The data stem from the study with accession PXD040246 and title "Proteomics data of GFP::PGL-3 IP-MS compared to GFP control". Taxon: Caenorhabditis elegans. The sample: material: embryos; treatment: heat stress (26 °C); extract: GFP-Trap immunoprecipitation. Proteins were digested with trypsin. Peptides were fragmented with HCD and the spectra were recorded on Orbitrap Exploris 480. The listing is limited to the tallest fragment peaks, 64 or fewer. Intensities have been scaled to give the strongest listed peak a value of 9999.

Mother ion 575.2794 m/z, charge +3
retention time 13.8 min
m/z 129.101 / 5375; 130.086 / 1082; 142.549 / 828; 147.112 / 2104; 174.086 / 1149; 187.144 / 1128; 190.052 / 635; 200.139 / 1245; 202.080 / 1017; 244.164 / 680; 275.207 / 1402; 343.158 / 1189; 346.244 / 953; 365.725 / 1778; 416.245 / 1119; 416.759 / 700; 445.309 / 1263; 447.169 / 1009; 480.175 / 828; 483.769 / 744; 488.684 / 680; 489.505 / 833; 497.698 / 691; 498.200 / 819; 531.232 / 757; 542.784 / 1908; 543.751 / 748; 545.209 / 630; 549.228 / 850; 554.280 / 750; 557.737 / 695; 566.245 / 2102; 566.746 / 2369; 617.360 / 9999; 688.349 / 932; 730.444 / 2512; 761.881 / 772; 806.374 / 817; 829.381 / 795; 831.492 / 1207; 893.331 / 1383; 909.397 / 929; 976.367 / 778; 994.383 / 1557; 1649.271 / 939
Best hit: NSM[Oxidation]KEDGDTLGDVAKK
P(correct): 99%
Chemical formula: C69H118N20O29S
Explained intensity: 67%
Cleavages seen: 9 of 15
Protein's organism: Caenorhabditis elegans
Order not fixed by the main ion series: N1-S2, K4-D8, G11-D12
Labelled peaks: y1-H2O = 129.101 | y1-NH3 = 130.086 | y1 = 147.112 | a2 = 174.086 | AK internal = 200.139 | b2 = 202.080 | y2 = 275.207 | GDVA internal = 343.158 | y3 = 346.244 | y7++ = 365.725 | y8++ = 416.245 | y4 = 445.309 | b8++ = 447.169 | b9-H2O++ = 488.684 | b9++ = 497.698 | b9++ M+1 = 498.200 | y6 = 617.360 | y13++ = 688.349 | y7 = 730.444 | y14++ = 761.881 | y8 = 831.492 | b8 = 893.331 | b9-H2O = 976.367 | b9 = 994.383